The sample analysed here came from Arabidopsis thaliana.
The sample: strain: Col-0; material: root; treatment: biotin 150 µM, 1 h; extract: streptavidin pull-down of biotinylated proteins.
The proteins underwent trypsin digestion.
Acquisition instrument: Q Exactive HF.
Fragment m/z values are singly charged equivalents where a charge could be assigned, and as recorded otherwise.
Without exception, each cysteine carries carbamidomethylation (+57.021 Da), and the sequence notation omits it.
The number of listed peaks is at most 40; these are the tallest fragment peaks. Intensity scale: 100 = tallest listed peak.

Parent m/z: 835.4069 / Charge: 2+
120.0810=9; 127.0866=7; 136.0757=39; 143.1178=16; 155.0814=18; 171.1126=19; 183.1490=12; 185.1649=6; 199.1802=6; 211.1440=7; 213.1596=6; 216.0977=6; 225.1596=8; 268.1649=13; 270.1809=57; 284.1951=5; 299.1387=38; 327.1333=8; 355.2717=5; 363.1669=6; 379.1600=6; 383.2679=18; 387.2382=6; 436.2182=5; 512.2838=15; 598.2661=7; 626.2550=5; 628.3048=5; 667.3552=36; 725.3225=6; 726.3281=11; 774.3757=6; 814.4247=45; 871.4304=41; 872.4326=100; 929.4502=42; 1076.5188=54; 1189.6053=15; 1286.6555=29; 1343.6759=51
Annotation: 667.3552 is y5 | 814.4247 is y6 | 929.4502 is y7 | 1076.5188 is y8 | 1189.6053 is y9 | 1286.6555 is y10 | 1343.6759 is y11 | 327.1333 is b2 | 299.1387 is a2 | 127.0866 is internal GP-CO | 155.0814 is internal GP | 183.1490 is internal PL-CO | 211.1440 is internal PL | 268.1649 is internal GPL | 120.0810 is imm. F | 136.0757 is imm. Y
Rank 1: YYGPLFDFPFFTR
Match probability: 0.99
PTMs: none; Elemental formula: C86H108N16O19; Calculated monoisotopic mass: 1668.7977 Da; Stretches of unproven order: P9-R13